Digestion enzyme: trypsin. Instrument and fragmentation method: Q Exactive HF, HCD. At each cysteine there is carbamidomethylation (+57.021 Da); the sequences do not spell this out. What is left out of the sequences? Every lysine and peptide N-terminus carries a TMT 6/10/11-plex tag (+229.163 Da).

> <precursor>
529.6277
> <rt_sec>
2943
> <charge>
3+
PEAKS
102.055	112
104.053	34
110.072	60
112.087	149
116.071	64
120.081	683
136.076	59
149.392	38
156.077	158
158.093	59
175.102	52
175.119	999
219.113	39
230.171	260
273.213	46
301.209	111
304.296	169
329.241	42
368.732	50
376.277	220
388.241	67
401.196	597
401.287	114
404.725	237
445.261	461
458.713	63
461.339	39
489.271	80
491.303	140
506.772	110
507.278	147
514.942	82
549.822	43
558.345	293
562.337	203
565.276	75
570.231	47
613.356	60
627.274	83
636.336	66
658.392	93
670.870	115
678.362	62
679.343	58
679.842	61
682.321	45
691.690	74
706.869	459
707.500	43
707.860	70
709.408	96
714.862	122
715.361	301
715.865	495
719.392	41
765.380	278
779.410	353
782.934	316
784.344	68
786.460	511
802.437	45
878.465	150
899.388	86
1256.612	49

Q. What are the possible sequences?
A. VCFELFADK
Confidence: 99%

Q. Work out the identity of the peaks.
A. 376.277 [y1]; 491.303 [y2]; 562.337 [y3]; 709.408 [y4]; 329.241 [b1]; 489.271 [b2]; 636.336 [b3]; 765.380 [b4]; 878.465 [b5]; 102.055 [immonium E]; 120.081 [immonium F]; 230.171 [whole tag]

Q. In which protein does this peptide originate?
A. Peptidyl-prolyl cis-trans isomerase A (Ppia, P10111), residues 20 to 28 (other genes whose proteins hold it: 1).